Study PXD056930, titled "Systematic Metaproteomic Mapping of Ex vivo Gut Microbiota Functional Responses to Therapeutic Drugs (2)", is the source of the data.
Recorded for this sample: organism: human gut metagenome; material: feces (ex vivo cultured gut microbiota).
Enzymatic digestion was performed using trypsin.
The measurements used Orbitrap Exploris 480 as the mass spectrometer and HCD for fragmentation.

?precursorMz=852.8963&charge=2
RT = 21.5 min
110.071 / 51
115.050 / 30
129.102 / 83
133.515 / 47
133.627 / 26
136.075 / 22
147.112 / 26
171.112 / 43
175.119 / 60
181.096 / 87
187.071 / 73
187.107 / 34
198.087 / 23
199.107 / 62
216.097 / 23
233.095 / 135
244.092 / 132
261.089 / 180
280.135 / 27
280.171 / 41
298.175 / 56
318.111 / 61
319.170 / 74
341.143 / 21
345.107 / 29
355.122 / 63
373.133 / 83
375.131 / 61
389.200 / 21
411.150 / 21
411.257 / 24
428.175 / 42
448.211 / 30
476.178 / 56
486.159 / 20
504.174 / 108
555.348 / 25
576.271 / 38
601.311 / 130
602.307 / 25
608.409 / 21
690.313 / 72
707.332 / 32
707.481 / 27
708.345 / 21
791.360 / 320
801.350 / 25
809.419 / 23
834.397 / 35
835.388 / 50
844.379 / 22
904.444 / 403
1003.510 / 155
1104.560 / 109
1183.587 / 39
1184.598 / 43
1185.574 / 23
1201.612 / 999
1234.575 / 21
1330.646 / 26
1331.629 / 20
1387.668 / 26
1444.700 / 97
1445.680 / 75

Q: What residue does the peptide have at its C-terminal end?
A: The residue is arginine (R).

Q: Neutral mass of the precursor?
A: 1703.778 Da = 2 × (m/z − 1.00728).

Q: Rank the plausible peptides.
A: MEGGEPTVITNQEGSR, probability 0.99

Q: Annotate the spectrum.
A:
m/z 175.119: y1
m/z 319.170: y3
m/z 448.211: y4
m/z 576.271: y5
m/z 690.313: y6
m/z 791.360: y7
m/z 904.444: y8
m/z 1003.510: y9
m/z 1104.560: y10
m/z 1201.612: y11
m/z 601.311: y11^2
m/z 1330.646: y12
m/z 1387.668: y13
m/z 1444.700: y14
m/z 261.089: b2
m/z 318.111: b3
m/z 375.131: b4
m/z 504.174: b5
m/z 801.350: b8
m/z 1183.587: y11-H2O
m/z 1184.598: y11-NH3
m/z 486.159: b5-H2O
m/z 233.095: a2
m/z 476.178: a5
m/z 844.379: p-NH3^2
m/z 115.050: int GG
m/z 171.112: int PT-CO
m/z 181.096: int PT-H2O
m/z 187.071: int EG
m/z 198.087: int TN-H2O
m/z 199.107: int PT
m/z 216.097: int TN
m/z 244.092: int EGG
m/z 298.175: int PTV
m/z 341.143: int GGEP
m/z 373.133: int EGGE
m/z 411.257: int PTVI

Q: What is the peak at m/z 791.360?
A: The peak at m/z 791.360 comes from y7, that is, the last 7 residues (TNQEGSR), charge 1+.

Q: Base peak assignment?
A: m/z 1201.612, ion y11, the last 11 residues (PTVITNQEGSR), charge 1+.